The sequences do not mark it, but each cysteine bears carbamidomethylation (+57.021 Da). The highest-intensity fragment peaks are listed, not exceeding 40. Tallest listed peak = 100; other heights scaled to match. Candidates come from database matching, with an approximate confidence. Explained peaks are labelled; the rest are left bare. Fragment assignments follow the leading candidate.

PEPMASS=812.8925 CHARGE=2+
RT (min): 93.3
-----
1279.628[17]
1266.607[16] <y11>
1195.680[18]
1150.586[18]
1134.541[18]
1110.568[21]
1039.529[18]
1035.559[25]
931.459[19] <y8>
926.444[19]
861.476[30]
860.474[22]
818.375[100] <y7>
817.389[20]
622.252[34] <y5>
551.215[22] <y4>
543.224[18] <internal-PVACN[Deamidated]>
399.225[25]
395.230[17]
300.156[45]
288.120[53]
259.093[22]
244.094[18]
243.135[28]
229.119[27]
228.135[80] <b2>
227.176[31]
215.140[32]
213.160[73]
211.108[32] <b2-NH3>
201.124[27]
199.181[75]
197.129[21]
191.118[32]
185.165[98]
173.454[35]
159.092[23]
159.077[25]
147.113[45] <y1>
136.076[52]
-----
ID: VQMSFTLPVACN[Deamidated]EK - 0.85; alternatively something unlisted - 0.15
Calculated mass: 1623.7637 Da; Explained intensity: 27%; Protein: Lysine 5,6-aminomutase beta subunit (FN1862, Q8RHX8); Residues: 34-47

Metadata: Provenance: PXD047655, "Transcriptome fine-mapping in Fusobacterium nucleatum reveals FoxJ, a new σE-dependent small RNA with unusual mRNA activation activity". Sample: Fusobacterium nucleatum subsp. nucleatum ATCC 23726. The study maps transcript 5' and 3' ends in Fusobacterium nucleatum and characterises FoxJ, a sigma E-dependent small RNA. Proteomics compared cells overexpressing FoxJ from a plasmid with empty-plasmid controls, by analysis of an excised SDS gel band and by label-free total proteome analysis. The sample: strain: ATCC 23726; material: cells; genome: NZ_CP028109.1. The peptides come from proteins digested with trypsin. Recorded with HCD fragmentation (instrument: Orbitrap Fusion).